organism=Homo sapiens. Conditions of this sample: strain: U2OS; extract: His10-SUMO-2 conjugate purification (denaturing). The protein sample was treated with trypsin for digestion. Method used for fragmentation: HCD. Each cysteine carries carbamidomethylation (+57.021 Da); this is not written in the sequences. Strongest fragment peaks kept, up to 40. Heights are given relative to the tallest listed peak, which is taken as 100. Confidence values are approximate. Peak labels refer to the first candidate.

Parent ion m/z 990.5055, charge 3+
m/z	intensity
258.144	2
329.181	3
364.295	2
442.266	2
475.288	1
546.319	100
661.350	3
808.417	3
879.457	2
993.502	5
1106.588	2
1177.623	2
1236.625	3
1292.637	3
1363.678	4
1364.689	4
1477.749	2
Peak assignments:
475.288	y4
661.350	y6 +GE
808.417	y7 +F
879.457	y8 +A
993.502	y9 +N
1106.588	y10 +I
1177.623	y11 +A
1292.637	y12 +D
1363.678	y13 +A
258.144	b3 +SGL
329.181	b4 +A
442.266	b5 +I
1236.625	b12
1364.689	b13 +Q
1477.749	b14 +L
Rank 1: SGLAIVSQHDLDQLQADAINAFGESLQK via the M+1 peak - strong
Calculated monoisotopic mass: 2967.4938 Da | Protein: Nuclear pore complex protein Nup205 (NUP205, Q92621) | Protein positions: 1950-1977 | Measured neutral mass: 2968.495 Da (M+1 peak)